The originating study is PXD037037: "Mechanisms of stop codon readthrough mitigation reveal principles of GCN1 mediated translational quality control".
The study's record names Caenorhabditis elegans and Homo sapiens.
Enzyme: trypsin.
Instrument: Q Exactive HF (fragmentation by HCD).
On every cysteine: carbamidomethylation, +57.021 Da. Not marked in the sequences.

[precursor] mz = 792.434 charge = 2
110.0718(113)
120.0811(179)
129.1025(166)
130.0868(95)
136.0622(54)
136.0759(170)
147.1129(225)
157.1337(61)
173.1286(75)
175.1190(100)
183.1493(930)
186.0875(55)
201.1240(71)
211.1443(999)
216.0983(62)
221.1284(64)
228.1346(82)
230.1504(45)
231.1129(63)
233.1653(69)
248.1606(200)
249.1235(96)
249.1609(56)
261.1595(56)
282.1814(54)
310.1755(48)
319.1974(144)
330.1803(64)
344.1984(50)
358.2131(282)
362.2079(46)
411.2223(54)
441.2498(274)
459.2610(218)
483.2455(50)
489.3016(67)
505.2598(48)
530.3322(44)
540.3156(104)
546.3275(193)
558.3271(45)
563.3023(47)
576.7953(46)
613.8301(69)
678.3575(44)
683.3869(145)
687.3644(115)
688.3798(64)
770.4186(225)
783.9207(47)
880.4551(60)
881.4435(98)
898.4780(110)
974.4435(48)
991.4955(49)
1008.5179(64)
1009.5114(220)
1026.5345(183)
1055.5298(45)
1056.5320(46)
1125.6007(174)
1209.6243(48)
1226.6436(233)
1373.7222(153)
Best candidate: PLFTVQQSHGGLATK [99%]
PTMs: none
Calculated mass: 1582.8467 Da
Cleavages seen: 13 of 14
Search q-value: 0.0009
Species: Caenorhabditis elegans
Order not shown by the fragments: P1-L2
Peak assignments:
b2	211.1443
a2	183.1493
b3	358.2131
b4-H2O	441.2498
y12	1226.6436
y1	147.1129
y8	770.4186
y10-NH3	1009.5114
b4	459.2610
y2	248.1606
y6	546.3275
y10	1026.5345
F immonium	120.0811
y11	1125.6007
y1-H2O	129.1025
y13	1373.7222
y7	683.3869
y3	319.1974
y13^2	687.3644
H immonium	110.0718
y9	898.4780
b5-H2O	540.3156
y9-NH3	881.4435
internal-FT	249.1235
y1-NH3	130.0868
internal-VQ	228.1346
internal-TV-CO	173.1286
internal-TV	201.1240
internal-LF-CO	233.1653
y12^2	613.8301
y5	489.3016
internal-FT-CO	221.1284
y10-H2O	1008.5179
internal-FT-H2O	231.1129
internal-QS	216.0983
y9-H2O	880.4551
internal-LF	261.1595
internal-LFT-H2O	344.1984
y10-NH3^2	505.2598
y12-NH3	1209.6243
prec-NH3^2	783.9207
y11^2	563.3023
internal-LFT	362.2079
b11^2	576.7953
b5	558.3271
y2-H2O	230.1504
y13-H2O^2	678.3575
a5	530.3322